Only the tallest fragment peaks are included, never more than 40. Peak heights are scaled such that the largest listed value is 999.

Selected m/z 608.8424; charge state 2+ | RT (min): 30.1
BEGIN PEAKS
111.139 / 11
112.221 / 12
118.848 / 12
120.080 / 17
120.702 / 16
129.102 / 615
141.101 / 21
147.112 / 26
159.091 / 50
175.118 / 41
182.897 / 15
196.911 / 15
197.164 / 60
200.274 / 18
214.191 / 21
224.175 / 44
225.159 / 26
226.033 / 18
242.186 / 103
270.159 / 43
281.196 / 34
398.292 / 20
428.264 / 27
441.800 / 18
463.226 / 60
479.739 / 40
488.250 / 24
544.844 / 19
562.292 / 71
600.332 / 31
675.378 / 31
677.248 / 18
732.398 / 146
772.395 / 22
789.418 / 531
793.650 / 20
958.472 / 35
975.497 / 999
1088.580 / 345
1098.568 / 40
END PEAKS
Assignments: [(159.091, "Imm-W"), (175.118, "y1"), (214.191, "a2"), (224.175, "b2-H2O"), (225.159, "b2-NH3"), (242.186, "b2"), (428.264, "b3"), (463.226, "y4"), (479.739, "y9-NH3^2"), (488.250, "y9^2"), (562.292, "y5"), (600.332, "precursor-NH3^2"), (675.378, "y6"), (732.398, "y7"), (772.395, "y8-NH3"), (789.418, "y8"), (958.472, "y9-NH3"), (975.497, "y9"), (1088.580, "y10")]
ID: KLWGGLVNSSR (very high)
Modifications: none
Calculated monoisotopic mass: 1215.6724 Da
Precursor mass error: -1.8 ppm
Intensity explained: 71%
Bond coverage: 8 of 10
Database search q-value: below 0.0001
Species: Flavobacterium johnsoniae
Precursor neutral mass: 1215.670 Da

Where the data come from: The sample under study is from Flavobacterium johnsoniae UW101. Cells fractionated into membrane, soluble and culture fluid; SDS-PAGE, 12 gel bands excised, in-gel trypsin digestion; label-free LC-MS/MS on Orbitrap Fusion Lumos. Experimental condition: strain: UW101; extract: SDS-PAGE gel bands, trypsin digest. Digestion enzyme: trypsin. Tandem mass spectra were obtained on Orbitrap Fusion Lumos.